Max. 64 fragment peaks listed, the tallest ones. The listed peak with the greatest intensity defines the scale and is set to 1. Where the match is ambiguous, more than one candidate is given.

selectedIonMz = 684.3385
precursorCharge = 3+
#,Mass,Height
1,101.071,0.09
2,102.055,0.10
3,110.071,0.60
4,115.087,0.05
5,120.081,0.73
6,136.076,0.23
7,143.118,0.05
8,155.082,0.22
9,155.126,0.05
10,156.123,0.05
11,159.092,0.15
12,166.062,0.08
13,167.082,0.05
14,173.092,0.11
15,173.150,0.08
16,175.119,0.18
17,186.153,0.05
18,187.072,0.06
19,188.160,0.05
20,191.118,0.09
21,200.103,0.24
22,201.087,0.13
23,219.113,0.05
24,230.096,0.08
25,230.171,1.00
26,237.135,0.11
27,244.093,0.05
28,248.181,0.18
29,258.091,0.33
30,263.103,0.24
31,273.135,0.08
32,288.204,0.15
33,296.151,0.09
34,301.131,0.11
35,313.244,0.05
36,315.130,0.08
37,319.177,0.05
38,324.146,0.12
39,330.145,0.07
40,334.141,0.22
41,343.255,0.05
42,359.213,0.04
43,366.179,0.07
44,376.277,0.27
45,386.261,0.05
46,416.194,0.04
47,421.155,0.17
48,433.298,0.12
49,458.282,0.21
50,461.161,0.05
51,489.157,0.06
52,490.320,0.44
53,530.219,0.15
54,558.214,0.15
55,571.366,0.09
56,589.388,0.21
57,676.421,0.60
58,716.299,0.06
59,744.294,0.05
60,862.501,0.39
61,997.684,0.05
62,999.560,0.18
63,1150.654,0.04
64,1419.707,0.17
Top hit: AGAFDAVPC(cam)YHWSVGGK(tmt) (confident, 99%)
Elemental formula: C91[13C]4H136N23[15N]O25S; Cleavages seen: 9 of 16; Protein match: Monofunctional C1-tetrahydrofolate synthase, mitochondrial (MTHFD1L, Q6UB35); Residues: 820-836; Neutral mass: 2049.994 Da
Labelled peaks:
101.07	a2
110.07	immonium H
120.08	immonium F
136.08	immonium Y
159.09	immonium W
187.07	internal DA
191.12	internal AF-CO
200.10	b3
219.11	internal AF
230.10	internal PC(cam)-CO
230.17	intact tag
258.09	internal PC(cam)
263.10	internal FD
273.14	internal YH-CO
296.15	internal HW-CO
301.13	internal YH
324.15	internal HW
334.14	internal AFD
376.28	y1
421.16	internal PC(cam)Y
433.30	y2
461.16	internal C(cam)YH
490.32	y3
558.21	internal PC(cam)YH
589.39	y4
676.42	y5
744.29	internal PC(cam)YHW
862.50	y6
999.56	y7
1419.71	y10

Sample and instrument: The analysed material came from Homo sapiens. Recorded for this sample: strain: iPSC line with NKX2-1 GFP and SFTPC tdTomato reporters; material: iPSC-derived alveolar epithelial type 2 cells; genotype: doxycycline-inducible KRAS G12D in AAVS1; extract: whole proteome; tmt mix: doxycycline vs vehicle. enzyme=trypsin. Acquisition was done on Q Exactive HF-X. Note that fragments of known charge are reported as if singly charged.